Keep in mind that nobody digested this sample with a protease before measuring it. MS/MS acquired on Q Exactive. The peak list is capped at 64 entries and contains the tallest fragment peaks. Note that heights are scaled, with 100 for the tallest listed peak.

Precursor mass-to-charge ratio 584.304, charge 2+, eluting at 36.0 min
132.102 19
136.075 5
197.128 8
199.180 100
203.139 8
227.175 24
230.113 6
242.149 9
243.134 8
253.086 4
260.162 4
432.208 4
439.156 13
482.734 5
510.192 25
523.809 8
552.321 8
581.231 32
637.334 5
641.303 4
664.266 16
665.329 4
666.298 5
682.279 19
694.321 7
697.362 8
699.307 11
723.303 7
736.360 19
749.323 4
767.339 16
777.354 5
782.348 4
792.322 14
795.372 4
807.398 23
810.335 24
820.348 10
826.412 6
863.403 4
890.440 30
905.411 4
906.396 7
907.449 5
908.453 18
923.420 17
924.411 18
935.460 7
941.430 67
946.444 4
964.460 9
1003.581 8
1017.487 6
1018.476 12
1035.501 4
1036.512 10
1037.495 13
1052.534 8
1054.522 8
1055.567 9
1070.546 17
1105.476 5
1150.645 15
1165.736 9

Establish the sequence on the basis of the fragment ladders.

Precursor at m/z 584.304 and 2+, hence neutral mass 1166.593 Da.

y series (read from the C-terminus; start 19.018, water plus a proton):
y1 132.102: +113.084 = L/I
y2 260.162: +128.060 = Q
y 697.362: +437.200 = an open gap
y 826.412: +129.050 = E
y 941.430: +115.018 = D
y 1054.522: +113.092 = L/I
Last y ion to MH+: 113.08 = L/I

Reading the b ions from the N-terminus, with a proton (1.007) as the start:
b2 227.175: +226.168 = maybe L/I + L/I
b 665.329: +438.154 = an open gap
b 736.360: +71.031 = A
b 807.398: +71.038 = A
b 908.453: +101.055 = T
b 1036.512: +128.059 = Q
MH+ - H2O - last b ion: 113.08 = L/I

Given the precursor mass, the b ion at 665.329 and the y ion at 697.362 break bonds that are 194.08 apart: possibly G + H

Putting the steps together: LLDE[194.08]AATQL. This is not a full sequence. Mass does not tell L from I, so L stands for either.

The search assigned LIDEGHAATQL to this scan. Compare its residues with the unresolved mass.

194.08 = GH (calculated 194.080)
Whole peptide: calculated 1166.593 Da, measured 1166.593.

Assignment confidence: firm
Fragment assignments: 132.102 y1, 260.162 y2, 697.362 y7, 826.412 y8, 941.430 y9, 1054.522 y10, 227.175 b2, 665.329 b6, 736.360 b7, 807.398 b8, 908.453 b9, 1036.512 b10, 242.149 y2-H2O, 243.134 y2-NH3, 923.420 y9-H2O, 924.411 y9-NH3, 1037.495 y10-NH3, 890.440 b9-H2O, 1018.476 b10-H2O, 199.180 a2, 637.334 a6, 230.113 int. TQ, 439.156 int. DEGH